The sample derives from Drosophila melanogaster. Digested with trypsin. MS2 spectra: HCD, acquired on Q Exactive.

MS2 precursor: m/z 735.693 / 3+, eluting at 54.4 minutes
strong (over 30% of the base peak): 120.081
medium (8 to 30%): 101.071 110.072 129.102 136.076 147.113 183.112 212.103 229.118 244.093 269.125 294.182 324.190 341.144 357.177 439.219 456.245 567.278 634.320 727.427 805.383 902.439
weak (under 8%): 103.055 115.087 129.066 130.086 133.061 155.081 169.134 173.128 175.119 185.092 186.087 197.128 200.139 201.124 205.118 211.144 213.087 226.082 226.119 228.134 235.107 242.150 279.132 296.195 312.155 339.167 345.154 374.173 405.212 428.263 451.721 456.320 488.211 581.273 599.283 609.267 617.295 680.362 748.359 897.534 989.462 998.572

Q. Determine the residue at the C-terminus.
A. Lysine, i.e. K.

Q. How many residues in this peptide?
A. 20 residues.

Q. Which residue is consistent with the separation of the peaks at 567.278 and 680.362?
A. A gap of 113.084 fits leucine or isoleucine (L/I), residue mass 113.084.

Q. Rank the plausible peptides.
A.
1) (pyro)-QVIDQIQGGFFSPGNPNEFK	confident, 99%

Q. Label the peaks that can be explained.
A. 147.113 y1, 294.182 y2, 634.320 y5, 748.359 y6, 805.383 y7, 902.439 y8, 451.721 y8++, 989.462 y9, 324.190 b3, 439.219 b4, 567.278 b5, 680.362 b6, 129.102 y1-H2O, 130.086 y1-NH3, 405.212 y3-H2O, 617.295 y5-NH3, 183.112 a2, 296.195 a3, 155.081 internal PG, 185.092 internal SP, 186.087 internal QG, 201.124 internal ID-CO, 212.103 internal NP, 229.118 internal ID, 235.107 internal FS, 242.150 internal QI, 244.093 internal DQ, 269.125 internal PGN, 341.144 internal PNE, 357.177 internal IDQ, 456.245 internal VIDQ, 488.211 internal PNEF, 609.267 internal PGNPNE, 101.071 imm. Q, 120.081 imm. F

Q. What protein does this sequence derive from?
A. Glycogen phosphorylase (Glyp, Q9XTL9), residues 741 to 760.

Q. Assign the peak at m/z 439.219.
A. Identity of m/z 439.219: b4 - the first 4 residues (QVID), charge 1+.

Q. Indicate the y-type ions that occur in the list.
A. y1, y2, y5, y6, y7, y8 and y9.